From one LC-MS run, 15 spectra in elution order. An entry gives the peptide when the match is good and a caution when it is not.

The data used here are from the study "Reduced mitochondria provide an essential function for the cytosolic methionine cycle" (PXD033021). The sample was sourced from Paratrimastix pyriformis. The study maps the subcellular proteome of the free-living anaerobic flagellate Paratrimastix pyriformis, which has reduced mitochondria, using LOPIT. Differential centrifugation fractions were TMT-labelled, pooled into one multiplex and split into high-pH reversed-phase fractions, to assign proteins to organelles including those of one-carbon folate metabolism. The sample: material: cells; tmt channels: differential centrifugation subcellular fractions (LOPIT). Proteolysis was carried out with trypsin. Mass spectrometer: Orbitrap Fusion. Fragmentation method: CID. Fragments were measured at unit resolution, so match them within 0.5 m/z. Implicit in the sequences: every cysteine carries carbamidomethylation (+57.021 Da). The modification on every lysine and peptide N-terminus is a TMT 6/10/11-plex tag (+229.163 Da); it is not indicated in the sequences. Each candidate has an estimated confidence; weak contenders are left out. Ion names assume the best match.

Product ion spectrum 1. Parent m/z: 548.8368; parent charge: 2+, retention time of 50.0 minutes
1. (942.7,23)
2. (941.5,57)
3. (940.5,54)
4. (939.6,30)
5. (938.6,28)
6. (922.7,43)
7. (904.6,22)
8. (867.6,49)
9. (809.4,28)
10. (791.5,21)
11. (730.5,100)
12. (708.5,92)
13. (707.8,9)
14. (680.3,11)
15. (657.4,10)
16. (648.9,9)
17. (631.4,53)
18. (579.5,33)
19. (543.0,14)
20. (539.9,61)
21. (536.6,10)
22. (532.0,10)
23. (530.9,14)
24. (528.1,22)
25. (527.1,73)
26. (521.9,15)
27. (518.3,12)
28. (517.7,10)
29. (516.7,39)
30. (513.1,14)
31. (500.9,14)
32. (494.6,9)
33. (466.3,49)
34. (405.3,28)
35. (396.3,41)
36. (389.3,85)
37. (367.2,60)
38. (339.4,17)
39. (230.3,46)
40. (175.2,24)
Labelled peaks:
y1 175.2
y3 389.3
y4 518.3
y5 631.4
y6 730.5
b1 367.2
b2 466.3
b3 579.5
b4 708.5
b5 809.4
b5^2 405.3
b6 922.7
b5-18 791.5
b6-18 904.6
a1 339.4
parent-18^2 539.9
Plausible peptides: {"HVIETLR": "95%"}
Chemical formula: C46[13C]4H86N13[15N]O13; Mass error: -1.2 ppm; Bonds covered: 6 of 6; Protein match: CDK5 regulatory subunit-associated protein (PAPYR_4026, A0ABQ8UL81)

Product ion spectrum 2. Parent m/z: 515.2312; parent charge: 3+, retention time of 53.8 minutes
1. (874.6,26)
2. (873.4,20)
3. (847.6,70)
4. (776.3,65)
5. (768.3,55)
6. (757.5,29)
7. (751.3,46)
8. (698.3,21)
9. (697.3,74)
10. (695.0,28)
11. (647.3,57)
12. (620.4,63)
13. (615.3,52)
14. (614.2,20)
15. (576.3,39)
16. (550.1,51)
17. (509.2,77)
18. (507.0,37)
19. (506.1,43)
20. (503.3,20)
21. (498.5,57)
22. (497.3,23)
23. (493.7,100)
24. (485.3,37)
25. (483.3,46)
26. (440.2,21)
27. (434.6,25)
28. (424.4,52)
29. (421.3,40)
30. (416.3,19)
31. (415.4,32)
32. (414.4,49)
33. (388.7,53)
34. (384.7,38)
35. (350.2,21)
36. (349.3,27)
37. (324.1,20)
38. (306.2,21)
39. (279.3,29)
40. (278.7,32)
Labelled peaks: nothing assigned
Plausible peptides: unknown

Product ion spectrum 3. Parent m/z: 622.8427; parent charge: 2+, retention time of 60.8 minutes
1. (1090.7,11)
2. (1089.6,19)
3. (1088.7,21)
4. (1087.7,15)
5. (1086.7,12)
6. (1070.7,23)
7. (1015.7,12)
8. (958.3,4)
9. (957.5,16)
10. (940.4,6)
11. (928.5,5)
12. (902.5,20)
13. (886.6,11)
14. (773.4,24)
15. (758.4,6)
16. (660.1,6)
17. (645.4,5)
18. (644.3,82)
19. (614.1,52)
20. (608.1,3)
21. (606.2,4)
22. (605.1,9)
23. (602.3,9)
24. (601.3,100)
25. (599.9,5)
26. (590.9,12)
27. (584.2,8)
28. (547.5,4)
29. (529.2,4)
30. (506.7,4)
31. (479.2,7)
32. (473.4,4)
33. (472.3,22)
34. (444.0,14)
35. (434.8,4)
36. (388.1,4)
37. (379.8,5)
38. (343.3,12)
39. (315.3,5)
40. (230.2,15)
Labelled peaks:
y5 601.3
y7 773.4
y8 902.5
b1 343.3
b2 472.3
b3 529.2
b4 644.3
b5 758.4
b7 957.5
b8 1070.7
b7-17 940.4
a1 315.3
parent-18^2 614.1
b2 iso1 473.4
y5 iso1 602.3
b4 iso1 645.4
Plausible peptides: {"LEGDNQALR": "98%"}
Chemical formula: C49[13C]4H90N15[15N]O18; Mass error: -1.2 ppm; Bonds covered: 7 of 8; Protein match: Taxilin beta (PAPYR_12478, A0ABQ8U1V0)

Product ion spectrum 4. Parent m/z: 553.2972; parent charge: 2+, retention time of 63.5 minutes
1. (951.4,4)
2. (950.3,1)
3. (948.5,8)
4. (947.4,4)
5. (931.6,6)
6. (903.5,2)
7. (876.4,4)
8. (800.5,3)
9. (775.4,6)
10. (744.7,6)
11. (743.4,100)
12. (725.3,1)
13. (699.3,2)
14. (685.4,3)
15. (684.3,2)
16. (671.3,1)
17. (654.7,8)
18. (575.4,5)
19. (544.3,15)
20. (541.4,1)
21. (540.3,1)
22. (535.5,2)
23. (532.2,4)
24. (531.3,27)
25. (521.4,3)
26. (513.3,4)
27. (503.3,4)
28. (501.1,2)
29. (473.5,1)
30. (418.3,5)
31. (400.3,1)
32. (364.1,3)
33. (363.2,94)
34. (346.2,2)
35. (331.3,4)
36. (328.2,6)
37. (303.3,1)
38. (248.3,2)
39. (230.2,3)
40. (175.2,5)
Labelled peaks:
y1 175.2
y3 363.2
y5 575.4
y7 775.4
b1 331.3
b2 418.3
b3 531.3
b5 743.4
b6 800.5
b7 931.6
b3-18 513.3
a3 503.3
a7 903.5
parent-18^2 544.3
y3 iso1 364.1
b3 iso1 532.2
Plausible peptides: {"TSIPDGMR": "95%"}
Chemical formula: C43[13C]4H81N12[15N]O15S; Mass error: -0.2 ppm; Bonds covered: 6 of 7; Protein match: Phosphoenolpyruvate synthase (PAPYR_1266, A0ABQ8UWG6)

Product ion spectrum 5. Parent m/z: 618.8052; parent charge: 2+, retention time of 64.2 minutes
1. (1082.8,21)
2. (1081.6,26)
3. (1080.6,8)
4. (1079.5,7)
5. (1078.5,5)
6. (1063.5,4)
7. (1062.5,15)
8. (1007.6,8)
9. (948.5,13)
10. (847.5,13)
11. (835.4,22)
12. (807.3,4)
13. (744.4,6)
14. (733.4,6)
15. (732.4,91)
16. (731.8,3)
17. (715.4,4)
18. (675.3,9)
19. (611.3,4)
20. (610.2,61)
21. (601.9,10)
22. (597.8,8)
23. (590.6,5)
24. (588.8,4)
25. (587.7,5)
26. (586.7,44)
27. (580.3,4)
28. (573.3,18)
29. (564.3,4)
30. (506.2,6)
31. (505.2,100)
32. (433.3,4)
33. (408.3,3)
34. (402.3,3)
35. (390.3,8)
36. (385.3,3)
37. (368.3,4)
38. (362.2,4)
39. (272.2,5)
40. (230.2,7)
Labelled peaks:
y3 402.3
y6 732.4
y7 847.5
b1 390.3
b2 505.2
b4 675.3
b5 835.4
b6 948.5
b7 1062.5
y2-17 272.2
y3-17 385.3
y6-17 715.4
a1 362.2
parent-18^2 610.2
b2 iso1 506.2
y6 iso1 733.4
b7 iso1 1063.5
Plausible peptides: {"CDLGCLNR": "95%"}
Chemical formula: C46[13C]4H86N15[15N]O16S2; Mass error: +0.4 ppm; Bonds covered: 6 of 7; Protein match: Ribosomal protein S5 domain 2-type protein (PAPYR_6352, A0ABQ8UFM7)

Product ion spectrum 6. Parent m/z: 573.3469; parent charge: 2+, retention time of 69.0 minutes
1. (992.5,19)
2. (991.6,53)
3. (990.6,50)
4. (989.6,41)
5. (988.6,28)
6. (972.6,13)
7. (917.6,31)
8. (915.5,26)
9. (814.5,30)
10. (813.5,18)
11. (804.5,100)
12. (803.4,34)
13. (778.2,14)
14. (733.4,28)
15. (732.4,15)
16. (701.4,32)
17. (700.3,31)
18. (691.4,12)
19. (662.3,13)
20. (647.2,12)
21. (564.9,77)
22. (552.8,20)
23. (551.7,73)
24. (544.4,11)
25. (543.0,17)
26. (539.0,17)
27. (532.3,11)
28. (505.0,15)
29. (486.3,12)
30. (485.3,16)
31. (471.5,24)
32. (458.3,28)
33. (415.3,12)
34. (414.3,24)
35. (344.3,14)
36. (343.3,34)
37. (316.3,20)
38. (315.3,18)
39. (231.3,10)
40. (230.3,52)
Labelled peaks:
y7 732.4
y8 803.4
b1 343.3
b2 414.3
b3 485.3
b5 700.3
b6 813.5
a1 315.3
Plausible peptides: {"LAATNITGR": "80%"}

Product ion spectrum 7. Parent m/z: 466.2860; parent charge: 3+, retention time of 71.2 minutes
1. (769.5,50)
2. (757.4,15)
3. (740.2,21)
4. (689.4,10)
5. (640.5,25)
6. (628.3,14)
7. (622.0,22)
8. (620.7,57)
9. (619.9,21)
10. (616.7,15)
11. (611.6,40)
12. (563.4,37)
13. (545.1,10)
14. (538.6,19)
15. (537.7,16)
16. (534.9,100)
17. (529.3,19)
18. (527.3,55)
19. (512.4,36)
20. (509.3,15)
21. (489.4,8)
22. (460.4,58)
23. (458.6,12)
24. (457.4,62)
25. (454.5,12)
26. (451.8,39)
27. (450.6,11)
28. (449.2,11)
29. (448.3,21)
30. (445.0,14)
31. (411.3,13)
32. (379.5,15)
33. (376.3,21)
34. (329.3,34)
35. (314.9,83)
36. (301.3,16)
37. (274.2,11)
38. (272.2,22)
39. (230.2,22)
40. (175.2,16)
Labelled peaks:
y1 175.2
y2 272.2
y4 529.3
y5 628.3
y5^2 314.9
y6 757.4
y6^2 379.5
y9^2 534.9
b1 329.3
b3 527.3
b4 640.5
b5 769.5
b8^2 563.4
y3-17 411.3
y4-17 512.4
b3-18 509.3
b5-18^2 376.3
a1 301.3
parent-18^3 460.4
Plausible peptides: {"VPTIEVTRPR": "85%"}
Chemical formula: C59[13C]4H110N17[15N]O17; Mass error: -2.8 ppm; Bonds covered: 7 of 9; Protein match: Peptidyl-Asp metallopeptidase (PAPYR_9200, A0ABQ8U8Y9)

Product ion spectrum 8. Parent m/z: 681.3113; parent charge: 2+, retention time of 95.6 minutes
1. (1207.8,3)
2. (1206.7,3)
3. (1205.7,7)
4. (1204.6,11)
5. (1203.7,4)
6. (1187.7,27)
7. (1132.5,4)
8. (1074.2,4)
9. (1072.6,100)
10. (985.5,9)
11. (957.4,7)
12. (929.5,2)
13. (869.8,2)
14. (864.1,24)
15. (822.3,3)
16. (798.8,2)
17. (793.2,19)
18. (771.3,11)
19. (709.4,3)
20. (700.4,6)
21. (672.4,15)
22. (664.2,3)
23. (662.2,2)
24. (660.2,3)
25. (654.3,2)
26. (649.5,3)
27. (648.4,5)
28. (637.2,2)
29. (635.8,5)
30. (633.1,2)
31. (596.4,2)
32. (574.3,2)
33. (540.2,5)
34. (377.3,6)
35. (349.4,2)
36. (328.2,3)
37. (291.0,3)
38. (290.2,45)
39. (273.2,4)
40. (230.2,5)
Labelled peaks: nothing assigned
Plausible peptides: no confident match

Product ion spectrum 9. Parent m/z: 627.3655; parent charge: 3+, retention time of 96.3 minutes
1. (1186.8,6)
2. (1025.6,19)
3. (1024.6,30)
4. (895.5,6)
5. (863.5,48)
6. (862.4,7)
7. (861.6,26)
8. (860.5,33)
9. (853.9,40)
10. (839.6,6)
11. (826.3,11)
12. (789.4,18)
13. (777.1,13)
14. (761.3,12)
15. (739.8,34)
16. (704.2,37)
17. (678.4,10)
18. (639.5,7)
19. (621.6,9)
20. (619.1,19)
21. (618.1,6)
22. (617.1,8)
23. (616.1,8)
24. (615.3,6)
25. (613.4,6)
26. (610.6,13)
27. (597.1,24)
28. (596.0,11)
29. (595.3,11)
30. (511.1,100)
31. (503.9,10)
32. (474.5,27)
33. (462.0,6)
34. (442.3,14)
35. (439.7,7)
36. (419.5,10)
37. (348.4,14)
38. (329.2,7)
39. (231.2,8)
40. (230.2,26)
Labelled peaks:
y7 761.3
y8 860.5
b1 329.2
b2 442.3
b4^2 348.4
b7^2 511.1
b10^2 639.5
b11^2 704.2
b12^2 739.8
b13^2 789.4
b14^2 853.9
b4-17 678.4
y13-18^3 or y4 474.5
b9-18^2 or b9-17^2 595.3
parent-18^3 621.6
Plausible peptides: {"VIPRPLDVSAEAVER": "99%"}
Chemical formula: C80[13C]4H143N22[15N]O25; Mass error: +0.9 ppm; Bonds covered: 10 of 14; Protein match: Uncharacterized protein (PAPYR_6597, A0ABQ8UKG7)

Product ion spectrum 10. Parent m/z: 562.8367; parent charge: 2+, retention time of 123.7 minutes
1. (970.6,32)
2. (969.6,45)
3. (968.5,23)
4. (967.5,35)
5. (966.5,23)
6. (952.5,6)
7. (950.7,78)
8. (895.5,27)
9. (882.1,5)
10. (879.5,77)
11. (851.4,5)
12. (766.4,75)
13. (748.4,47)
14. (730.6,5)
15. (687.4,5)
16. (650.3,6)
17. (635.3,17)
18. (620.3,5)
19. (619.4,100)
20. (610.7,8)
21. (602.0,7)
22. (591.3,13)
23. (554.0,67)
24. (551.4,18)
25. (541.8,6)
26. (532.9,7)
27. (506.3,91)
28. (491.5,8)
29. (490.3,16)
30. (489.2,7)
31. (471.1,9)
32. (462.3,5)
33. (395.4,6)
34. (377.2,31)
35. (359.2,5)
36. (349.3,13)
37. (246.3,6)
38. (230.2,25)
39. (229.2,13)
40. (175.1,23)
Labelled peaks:
y1 175.1
y2 246.3
y3 359.2
y4 506.3
y5 635.3
y6 748.4
b1 377.2
b2 490.3
b3 619.4
b4 766.4
b5 879.5
b6 950.7
y2-17 229.2
y4-17 489.2
y6-18 730.6
a1 349.3
a2 462.3
a3 591.3
a5 851.4
parent-18^2 554.0
b3 iso1 620.3
Plausible peptides: {"FIEFLAR": "95%"}
Chemical formula: C52[13C]4H86N11[15N]O12; Mass error: -0.4 ppm; Bonds covered: 6 of 6; Protein match: DNA polymerase epsilon subunit 4 (PAPYR_3148, A0ABQ8UUW9)

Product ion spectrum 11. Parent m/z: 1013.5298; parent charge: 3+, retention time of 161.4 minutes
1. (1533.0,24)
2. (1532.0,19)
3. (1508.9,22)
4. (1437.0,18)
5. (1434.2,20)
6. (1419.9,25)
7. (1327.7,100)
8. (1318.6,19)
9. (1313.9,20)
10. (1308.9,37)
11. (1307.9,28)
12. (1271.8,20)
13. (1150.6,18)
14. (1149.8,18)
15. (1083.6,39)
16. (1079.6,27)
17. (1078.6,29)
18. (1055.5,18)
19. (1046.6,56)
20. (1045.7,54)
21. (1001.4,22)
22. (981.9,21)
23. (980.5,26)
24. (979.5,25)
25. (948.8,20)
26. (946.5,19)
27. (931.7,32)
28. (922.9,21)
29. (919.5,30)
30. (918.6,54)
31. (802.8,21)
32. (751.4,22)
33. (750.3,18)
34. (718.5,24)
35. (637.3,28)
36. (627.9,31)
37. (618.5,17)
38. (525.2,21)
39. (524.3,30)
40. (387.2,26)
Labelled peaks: nothing assigned
Plausible peptides: none found

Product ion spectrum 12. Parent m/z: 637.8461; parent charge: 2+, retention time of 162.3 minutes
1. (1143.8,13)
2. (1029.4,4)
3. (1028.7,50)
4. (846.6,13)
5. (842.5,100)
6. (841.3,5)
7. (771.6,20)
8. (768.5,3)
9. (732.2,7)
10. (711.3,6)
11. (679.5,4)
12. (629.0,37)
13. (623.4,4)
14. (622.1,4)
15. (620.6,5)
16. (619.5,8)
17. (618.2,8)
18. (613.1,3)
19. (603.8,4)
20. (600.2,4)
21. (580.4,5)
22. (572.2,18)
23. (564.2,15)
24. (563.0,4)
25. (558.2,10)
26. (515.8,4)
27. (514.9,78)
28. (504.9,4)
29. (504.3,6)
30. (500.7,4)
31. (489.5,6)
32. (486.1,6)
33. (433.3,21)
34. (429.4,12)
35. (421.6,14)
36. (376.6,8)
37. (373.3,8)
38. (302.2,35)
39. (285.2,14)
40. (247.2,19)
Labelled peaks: nothing assigned
Plausible peptides: unidentified

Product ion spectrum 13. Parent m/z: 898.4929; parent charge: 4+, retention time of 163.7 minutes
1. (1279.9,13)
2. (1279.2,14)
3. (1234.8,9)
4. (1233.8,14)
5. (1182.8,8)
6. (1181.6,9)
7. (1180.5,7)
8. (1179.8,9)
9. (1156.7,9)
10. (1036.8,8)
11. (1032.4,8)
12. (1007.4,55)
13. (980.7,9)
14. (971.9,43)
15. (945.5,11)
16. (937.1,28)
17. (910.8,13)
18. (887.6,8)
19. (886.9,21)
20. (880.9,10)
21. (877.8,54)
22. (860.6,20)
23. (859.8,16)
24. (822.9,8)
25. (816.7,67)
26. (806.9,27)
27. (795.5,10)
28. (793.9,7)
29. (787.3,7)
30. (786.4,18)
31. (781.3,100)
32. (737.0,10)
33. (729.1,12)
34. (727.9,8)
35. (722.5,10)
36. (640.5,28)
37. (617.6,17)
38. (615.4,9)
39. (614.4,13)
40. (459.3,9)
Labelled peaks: nothing assigned
Plausible peptides: unassigned

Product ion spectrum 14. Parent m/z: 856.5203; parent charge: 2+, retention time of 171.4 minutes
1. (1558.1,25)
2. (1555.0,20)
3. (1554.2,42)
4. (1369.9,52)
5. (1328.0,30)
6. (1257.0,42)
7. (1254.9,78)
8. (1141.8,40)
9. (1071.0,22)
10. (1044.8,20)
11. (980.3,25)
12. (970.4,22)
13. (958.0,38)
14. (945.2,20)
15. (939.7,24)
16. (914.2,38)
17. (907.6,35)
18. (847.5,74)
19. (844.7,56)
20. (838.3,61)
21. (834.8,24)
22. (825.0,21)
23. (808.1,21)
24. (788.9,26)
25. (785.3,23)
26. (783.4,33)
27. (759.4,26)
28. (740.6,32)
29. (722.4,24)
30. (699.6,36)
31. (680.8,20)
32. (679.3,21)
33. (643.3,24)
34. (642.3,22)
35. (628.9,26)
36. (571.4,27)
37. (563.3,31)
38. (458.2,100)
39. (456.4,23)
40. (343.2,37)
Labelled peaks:
y4 456.4
y9 1071.0
y10 1141.8
y11 1254.9
y12 1369.9
b1 343.2
b2 458.2
b3 571.4
b4 642.3
b9 1257.0
b10 1328.0
b7-18 939.7
parent-18^2 847.5
Plausible peptides: {"LDLATLTWLAPIR": "95%"}
Chemical formula: C78[13C]4H135N18[15N]O20; Mass error: +1.5 ppm; Bonds covered: 6 of 12; Protein match: Tyrosine-protein kinase ephrin type A/B receptor-like domain-containing protein (PAPYR_8489, A0ABQ8UAH8)

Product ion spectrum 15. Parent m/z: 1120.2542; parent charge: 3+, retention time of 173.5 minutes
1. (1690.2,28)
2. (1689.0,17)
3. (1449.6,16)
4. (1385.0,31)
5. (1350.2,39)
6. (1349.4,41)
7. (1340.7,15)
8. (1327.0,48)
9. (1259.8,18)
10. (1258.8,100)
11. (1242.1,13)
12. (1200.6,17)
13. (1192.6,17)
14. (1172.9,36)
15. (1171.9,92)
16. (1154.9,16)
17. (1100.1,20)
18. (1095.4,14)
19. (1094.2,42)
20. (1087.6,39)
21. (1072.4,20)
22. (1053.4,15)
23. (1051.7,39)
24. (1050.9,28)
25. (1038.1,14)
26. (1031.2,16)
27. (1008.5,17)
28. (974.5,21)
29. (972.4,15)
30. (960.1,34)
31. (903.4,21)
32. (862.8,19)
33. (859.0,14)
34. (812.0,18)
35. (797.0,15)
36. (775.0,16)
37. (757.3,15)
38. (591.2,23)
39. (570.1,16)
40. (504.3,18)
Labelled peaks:
y4 504.3
y5 591.2
y8 903.4
y9 974.5
y10 1087.6
y13 1327.0
y20^2 1050.9
y21^2 1094.2
b7 1072.4
b8 1171.9
b9 1258.8
b13 1689.0
b23^2 1349.4
b24^2 1385.0
y7-18 757.3
b8 iso1 1172.9
b9 iso1 1259.8
Plausible peptides: {"LQVLQCTVSPDFAQTDPAALAQLASSLER": "90%"}
Chemical formula: C143[13C]4H241N38[15N]O48S; Mass error: -1.0 ppm; Bonds covered: 11 of 28; Protein match: Uncharacterized protein (PAPYR_7851, A0ABQ8UGK6)